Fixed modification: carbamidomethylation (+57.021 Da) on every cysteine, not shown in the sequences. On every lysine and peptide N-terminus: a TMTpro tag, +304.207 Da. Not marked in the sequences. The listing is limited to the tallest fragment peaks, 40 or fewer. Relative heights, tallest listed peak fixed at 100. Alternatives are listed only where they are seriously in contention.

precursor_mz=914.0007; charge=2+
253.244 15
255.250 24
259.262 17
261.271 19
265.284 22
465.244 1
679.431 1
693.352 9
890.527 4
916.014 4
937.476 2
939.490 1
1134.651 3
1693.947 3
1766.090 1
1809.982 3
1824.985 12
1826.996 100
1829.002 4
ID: CLDPFPNLKD [strong]
Modifications: only the fixed ones | Chemical formula: C70[13C]14H133N15[15N]4O23S | Calculated mass: 1825.9894 Da | Precursor mass error: -1.4 ppm | Intensity explained: 51% | Bond coverage: 5 of 9 | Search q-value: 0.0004 | Neutral mass: 1825.987 Da | Order not shown by the fragments: L2-D3, P4-F5, P6-N7, L8-K9
Peak labels:
465.244	b1
679.431	y3
693.352	b3
890.527	y5
937.476	b5
1134.651	y7
1693.947	b9
1826.996	precursor

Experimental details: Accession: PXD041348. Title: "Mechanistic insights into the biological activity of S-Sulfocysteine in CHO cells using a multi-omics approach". Organism of origin: Cricetulus griseus. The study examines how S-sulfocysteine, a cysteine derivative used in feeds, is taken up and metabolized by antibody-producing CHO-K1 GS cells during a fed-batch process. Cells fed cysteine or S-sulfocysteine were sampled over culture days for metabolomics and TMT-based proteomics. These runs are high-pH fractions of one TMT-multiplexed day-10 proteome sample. The proteins underwent trypsin digestion. Instrument: timsTOF Pro.